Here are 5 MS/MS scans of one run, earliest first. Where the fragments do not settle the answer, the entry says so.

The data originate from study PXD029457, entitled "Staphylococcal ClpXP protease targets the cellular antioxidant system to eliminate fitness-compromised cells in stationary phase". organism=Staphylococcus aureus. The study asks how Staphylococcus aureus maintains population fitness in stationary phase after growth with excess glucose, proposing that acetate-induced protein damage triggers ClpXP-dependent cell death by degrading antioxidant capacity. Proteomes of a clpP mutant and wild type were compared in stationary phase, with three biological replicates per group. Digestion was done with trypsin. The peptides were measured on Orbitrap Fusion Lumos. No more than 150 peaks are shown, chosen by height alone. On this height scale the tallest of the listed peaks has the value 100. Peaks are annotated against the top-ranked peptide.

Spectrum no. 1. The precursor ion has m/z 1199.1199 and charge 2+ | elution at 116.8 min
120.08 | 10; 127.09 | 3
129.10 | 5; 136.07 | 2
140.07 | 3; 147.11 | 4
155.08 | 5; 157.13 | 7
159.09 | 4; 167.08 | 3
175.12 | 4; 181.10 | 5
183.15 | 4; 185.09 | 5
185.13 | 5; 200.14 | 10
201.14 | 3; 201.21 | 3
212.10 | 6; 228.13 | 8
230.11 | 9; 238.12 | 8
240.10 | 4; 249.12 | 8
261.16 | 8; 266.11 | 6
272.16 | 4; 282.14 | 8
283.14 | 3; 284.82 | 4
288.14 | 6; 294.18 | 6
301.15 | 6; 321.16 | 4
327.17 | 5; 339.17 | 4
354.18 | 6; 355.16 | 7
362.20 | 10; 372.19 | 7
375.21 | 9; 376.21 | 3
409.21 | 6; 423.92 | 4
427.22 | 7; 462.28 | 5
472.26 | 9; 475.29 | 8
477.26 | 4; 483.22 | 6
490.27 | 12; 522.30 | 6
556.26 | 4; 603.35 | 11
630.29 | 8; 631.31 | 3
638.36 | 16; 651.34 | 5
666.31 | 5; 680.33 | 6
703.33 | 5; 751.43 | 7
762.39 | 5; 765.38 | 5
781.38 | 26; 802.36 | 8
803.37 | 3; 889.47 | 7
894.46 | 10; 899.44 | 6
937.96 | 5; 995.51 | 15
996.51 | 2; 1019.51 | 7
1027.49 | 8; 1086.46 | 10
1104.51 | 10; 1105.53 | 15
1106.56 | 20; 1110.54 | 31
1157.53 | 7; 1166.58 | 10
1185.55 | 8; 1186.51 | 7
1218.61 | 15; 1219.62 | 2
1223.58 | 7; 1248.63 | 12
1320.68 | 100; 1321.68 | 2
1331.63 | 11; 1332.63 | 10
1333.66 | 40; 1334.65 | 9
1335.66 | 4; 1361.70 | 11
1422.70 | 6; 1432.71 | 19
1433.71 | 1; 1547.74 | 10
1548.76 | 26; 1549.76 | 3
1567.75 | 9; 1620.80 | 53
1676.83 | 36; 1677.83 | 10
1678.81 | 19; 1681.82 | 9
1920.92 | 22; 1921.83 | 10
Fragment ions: 638.36 is y5, 490.27 is b5, 603.35 is b6, 362.20 is y3, 1166.58 is y10, 120.08 is imm(F), 1681.82 is y15, 1567.75 is y14, 472.26 is b5-18, 261.16 is y2, 475.29 is y4, 751.43 is y6, 157.13 is a2, 129.10 is y1-18, 185.13 is b2, 147.11 is y1, 136.07 is imm(Y)
Possible sequences:
1. AIFTGIINSSNLDANDIYLTNK - 90%
Theoretical neutral mass: 2396.2224 Da
Cleavages seen: 12 of 21
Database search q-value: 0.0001
Taxon: Staphylococcus aureus
Precursor neutral mass: 2396.225 Da

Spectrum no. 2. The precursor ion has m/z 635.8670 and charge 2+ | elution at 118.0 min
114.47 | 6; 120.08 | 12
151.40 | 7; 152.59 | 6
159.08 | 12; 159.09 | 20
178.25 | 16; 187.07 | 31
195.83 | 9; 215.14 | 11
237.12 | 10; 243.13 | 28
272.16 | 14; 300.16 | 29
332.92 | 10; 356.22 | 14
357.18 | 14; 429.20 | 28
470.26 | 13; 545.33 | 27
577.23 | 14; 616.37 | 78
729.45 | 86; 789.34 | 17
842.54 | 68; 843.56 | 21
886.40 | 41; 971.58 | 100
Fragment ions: 971.58 is y8, 729.45 is y6, 616.37 is y5, 842.54 is y7, 187.07 is b2, 300.16 is b3, 429.20 is b4, 243.13 is int(IE), 545.33 is y4, 272.16 is a3, 356.22 is y6-18(2+), 357.18 is int(ADK[Acetyl]), 470.26 is int(IADK[Acetyl]), 159.08 is a2, 215.14 is int(IE-28)
Possible sequences:
1. DAIELIADK[Acetyl]IK - 70%
2. DAIELIADKIK[Acetyl] - 15%
The site of the modification is ambiguous.
Precursor neutral mass: 1269.719 Da

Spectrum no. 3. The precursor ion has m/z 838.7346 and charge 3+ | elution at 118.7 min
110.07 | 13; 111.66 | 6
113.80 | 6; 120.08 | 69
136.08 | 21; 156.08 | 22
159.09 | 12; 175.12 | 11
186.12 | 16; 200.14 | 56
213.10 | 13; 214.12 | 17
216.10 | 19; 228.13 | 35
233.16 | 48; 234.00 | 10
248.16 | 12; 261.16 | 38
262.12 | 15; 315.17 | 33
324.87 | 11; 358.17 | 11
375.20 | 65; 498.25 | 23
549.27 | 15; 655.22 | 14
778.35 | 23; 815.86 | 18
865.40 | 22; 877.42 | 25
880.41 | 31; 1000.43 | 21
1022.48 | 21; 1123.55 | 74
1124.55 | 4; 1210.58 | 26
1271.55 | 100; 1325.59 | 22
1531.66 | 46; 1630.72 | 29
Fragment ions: 1123.55 is y9, 120.08 is imm(F), 375.20 is b3, 200.14 is a2, 228.13 is b2, 315.17 is int(LNS), 1210.58 is y10, 498.25 is y4, 136.08 is imm(Y), 159.09 is imm(W), 248.16 is y2, 358.17 is b3-17, 1124.55 is y9 M+1
Possible sequences:
1. NLFIEDSEQLNSPDNWLYSTK picked at isotope +1 - 90%
Theoretical neutral mass: 2512.1758 Da
Cleavages seen: 6 of 20
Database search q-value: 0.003
Precursor neutral mass: 2513.182 Da (M+1 peak)

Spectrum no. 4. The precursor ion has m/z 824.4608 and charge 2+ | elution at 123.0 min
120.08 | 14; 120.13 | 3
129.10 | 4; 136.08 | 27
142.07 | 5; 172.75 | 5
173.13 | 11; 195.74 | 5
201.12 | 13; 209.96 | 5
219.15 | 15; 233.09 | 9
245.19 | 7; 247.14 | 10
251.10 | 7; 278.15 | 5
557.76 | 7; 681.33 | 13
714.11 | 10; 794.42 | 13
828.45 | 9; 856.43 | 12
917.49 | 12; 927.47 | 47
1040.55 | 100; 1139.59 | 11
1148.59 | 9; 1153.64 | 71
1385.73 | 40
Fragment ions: 1040.55 is b11, 1153.64 is b12, 927.47 is b10, 1385.73 is b14-18, 136.08 is imm(Y), 219.15 is a2, 120.08 is imm(F), 201.12 is int(LS), 856.43 is b9, 173.13 is int(LS-28), 247.14 is b2, 233.09 is int(YS-18), 245.19 is y2, 251.10 is int(YS)
Possible sequences:
1. FVLSAGHGSALLYSLL - 90%
Theoretical neutral mass: 1646.9032 Da
Cleavages seen: 6 of 15
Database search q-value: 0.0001
Taxon: Staphylococcus aureus
Precursor neutral mass: 1646.907 Da

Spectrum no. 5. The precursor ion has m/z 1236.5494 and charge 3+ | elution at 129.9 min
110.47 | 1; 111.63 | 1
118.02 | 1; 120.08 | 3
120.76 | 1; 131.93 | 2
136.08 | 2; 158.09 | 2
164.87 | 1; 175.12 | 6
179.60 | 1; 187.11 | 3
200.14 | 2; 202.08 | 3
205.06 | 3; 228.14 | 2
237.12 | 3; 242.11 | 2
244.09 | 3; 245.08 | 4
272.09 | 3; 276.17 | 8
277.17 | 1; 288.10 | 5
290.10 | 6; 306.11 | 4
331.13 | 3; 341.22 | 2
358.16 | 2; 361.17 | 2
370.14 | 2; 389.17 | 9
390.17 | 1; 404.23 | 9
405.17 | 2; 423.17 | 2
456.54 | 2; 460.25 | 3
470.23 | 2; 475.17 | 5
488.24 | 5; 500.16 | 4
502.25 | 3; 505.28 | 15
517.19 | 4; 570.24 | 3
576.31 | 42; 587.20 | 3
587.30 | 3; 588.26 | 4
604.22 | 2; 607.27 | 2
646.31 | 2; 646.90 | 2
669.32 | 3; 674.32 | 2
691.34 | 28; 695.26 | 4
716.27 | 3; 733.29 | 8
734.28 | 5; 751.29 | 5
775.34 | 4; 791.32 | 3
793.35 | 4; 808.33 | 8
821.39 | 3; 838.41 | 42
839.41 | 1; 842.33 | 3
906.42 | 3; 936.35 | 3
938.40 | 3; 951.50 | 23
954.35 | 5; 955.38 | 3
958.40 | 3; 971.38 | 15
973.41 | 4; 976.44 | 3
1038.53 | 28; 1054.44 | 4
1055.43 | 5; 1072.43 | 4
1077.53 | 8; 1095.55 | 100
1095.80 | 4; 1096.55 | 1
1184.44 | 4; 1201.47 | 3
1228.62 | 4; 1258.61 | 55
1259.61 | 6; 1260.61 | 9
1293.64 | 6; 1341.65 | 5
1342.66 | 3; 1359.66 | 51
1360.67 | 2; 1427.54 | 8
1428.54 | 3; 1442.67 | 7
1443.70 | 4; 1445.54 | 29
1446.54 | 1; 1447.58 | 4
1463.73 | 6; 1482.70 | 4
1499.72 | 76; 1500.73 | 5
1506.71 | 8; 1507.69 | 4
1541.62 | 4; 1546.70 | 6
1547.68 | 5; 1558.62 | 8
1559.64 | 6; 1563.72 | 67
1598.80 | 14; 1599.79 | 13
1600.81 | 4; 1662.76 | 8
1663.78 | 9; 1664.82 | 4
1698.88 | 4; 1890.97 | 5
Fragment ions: 1095.55 is y10, 1499.72 is y14-64, 1563.72 is y14, 1258.61 is y11, 1359.66 is y12, 576.31 is y5, 838.41 is y7, 1445.54 is b13, 691.34 is y6, 1038.53 is y9, 951.50 is y8, 505.28 is y4, 971.38 is b9, 389.17 is int(VSSD), 404.23 is y3, 276.17 is y2, 1558.62 is b14, 1427.54 is b13-18, 1506.71 is y13, 1077.53 is y10-18, 733.29 is b7-18, 1546.70 is y14-17, 175.12 is y1, 290.10 is int(SSD), 1259.61 is y11 M+1, 1341.65 is y12-18, 1500.73 is y14-64 M+1, 751.29 is b7, 475.17 is int(TEDE), 954.35 is b9-17, 288.10 is int(GM[Oxidation]T-18), 306.11 is int(GM[Oxidation]T), 517.19 is b5, 1072.43 is b10, 245.08 is int(N[Deamidated]E), 1184.44 is b11-17, 500.16 is b5-17, 187.11 is int(VS), 205.06 is int(GM[Oxidation]), 1201.47 is b11, 587.20 is b6-17, 272.09 is int(SSD-18), 1428.54 is b13-18 M+1, 1342.66 is y12-18 M+1, 821.39 is y7-17, 120.08 is imm(F), 604.22 is b6, 370.14 is b4-18, 358.16 is int(DEI), 1360.67 is y12 M+1, 158.09 is a2, 136.08 is imm(Y), 1446.54 is b13 M+1, 277.17 is y2 M+1, 839.41 is y7 M+1, 1096.55 is y10 M+1, 390.17 is int(VSSD) M+1
Possible sequences:
1. NASN[Deamidated]ESFGYTEDEIVSSDVVGM[Oxidation]TYGSLFDATQTR - 60%
2. N[Deamidated]ASNESFGYTEDEIVSSDVVGM[Oxidation]TYGSLFDATQTR - 35%
The site of the modification is ambiguous.
Precursor neutral mass: 3706.626 Da